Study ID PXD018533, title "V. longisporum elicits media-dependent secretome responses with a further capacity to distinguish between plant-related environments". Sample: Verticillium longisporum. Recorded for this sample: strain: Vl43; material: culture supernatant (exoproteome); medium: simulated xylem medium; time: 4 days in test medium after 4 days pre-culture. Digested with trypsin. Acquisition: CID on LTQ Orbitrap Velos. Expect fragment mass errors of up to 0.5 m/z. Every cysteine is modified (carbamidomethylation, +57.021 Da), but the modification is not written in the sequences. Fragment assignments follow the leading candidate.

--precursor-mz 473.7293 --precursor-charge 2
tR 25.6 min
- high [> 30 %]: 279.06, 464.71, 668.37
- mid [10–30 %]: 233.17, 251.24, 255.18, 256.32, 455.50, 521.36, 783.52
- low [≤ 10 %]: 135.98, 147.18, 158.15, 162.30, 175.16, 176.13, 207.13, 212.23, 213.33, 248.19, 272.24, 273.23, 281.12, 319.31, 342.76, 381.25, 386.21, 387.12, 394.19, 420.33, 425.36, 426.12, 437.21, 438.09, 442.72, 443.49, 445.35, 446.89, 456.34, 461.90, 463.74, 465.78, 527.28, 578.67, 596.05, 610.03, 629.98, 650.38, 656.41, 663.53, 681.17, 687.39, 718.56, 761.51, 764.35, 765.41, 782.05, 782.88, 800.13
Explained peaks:
| m/z | ion |
|---|---|
| 251.24 | a2 |
| 279.06 | b2 |
| 319.31 | y3 |
| 420.33 | y4 |
| 426.12 | b3 |
| 464.71 | p-H2O++ |
| 521.36 | y5 |
| 650.38 | y6-H2O |
| 668.37 | y6 |
| 765.41 | y7-H2O |
| 783.52 | y7 |
Sequence: YDFTTATK - firm
Mods: none
Chemical formula: C43H63N9O15
Mass error: -0.3 ppm
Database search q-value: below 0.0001
Precursor neutral mass: 945.444 Da